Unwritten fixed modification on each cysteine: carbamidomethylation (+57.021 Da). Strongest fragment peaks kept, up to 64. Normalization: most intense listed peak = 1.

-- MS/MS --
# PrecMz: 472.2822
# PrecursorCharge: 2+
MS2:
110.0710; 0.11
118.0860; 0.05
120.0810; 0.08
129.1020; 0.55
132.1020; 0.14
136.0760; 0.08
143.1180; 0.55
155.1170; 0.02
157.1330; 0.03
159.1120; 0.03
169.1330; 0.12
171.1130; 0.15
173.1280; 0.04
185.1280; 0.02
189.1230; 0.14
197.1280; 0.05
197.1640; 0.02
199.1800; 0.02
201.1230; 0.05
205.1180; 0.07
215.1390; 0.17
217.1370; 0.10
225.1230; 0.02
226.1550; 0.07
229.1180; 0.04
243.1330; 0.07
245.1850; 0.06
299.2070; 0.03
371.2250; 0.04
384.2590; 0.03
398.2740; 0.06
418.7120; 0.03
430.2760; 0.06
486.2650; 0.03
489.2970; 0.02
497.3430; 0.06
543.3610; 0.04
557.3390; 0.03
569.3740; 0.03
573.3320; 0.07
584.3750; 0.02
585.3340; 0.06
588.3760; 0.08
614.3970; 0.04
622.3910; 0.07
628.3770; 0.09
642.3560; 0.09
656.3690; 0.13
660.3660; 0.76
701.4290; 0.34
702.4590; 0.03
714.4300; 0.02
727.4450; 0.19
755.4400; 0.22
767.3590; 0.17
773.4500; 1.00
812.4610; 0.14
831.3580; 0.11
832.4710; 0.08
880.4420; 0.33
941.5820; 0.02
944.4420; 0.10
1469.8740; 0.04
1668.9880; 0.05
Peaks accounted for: 132.1020 y1 +L, 189.1230 y2 +G, 573.3320 y5 +REV, 660.3660 y6 +S, 773.4500 y7 +L, 171.1130 b2 +GL, 371.2250 b4 +LS, 656.3690 b6 +RE, 755.4400 b7 +V, 812.4610 b8 +G, 642.3560 y6-H2O, 143.1180 a2, 628.3770 a6, 727.4450 a7, 173.1280 int LS-CO, 201.1230 int LS, 229.1180 int EV, 486.2650 int LSRE
First choice: GLLSREVGL
Probability: 0.99
Modified residues: none; Error: +0.0 ppm; Explained intensity: 51%; Backbone bonds with an ion: 6 of 8; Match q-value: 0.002; Precursor neutral mass: 942.550 Da; Residues whose order the peaks leave open: G1-L2, R5-E6

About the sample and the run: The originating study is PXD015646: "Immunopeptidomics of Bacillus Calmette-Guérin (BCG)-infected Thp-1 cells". Conditions of this sample: organism: Homo sapiens infected with Mycobacterium bovis BCG; strain: THP-1; material: macrophage-like cells (PMA-differentiated); treatment: infection with BCG-GFP; extract: HLA class I-bound peptides (W6/32 immunoprecipitation); fraction: pooled even HPLC fractions. Sample preparation did not include digestion with a protease. The instrument used was Orbitrap Fusion Lumos.